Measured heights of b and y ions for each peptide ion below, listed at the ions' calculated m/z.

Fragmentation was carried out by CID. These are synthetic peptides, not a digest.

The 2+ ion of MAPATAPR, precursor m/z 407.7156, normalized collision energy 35
175.1190;0.03 (y(1))
203.0849;0.05 (b(2))
306.6768;1.00 (y(6)++)
343.2088;0.02 (y(3))
371.1747;0.01 (b(4))
444.2565;0.02 (y(4))
612.3464;0.13 (y(6))

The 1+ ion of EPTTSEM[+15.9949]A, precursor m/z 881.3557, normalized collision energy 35
328.1503;0.13 (b(3))
366.1329;0.21 (y(3))
429.1980;0.04 (b(4))
453.1650;0.23 (y(4))
554.2126;0.51 (y(5))
645.2726;0.17 (b(6))
655.2603;0.46 (y(6))
752.3131;0.08 (y(7))
792.3080;1.00 (b(7))

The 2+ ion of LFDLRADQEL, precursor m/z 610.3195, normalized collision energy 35
261.1445;0.17 (y(2))
376.1867;0.14 (b(3))
389.2031;0.04 (y(3))
416.2216;0.02 (b(7)++)
480.2509;0.09 (b(8)++)
489.2708;0.04 (b(4))
504.2300;0.02 (y(4))
544.7722;1.00 (b(9)++)
553.7775;0.05 (y(9)++)
575.2672;0.13 (y(5))
645.3719;0.17 (b(5))
716.4090;0.09 (b(6))
731.3682;0.12 (y(6))
831.4359;0.22 (b(7))
844.4523;0.09 (y(7))
959.4945;0.77 (b(8))
1088.5371;0.08 (b(9))
1106.5476;0.03 (y(9))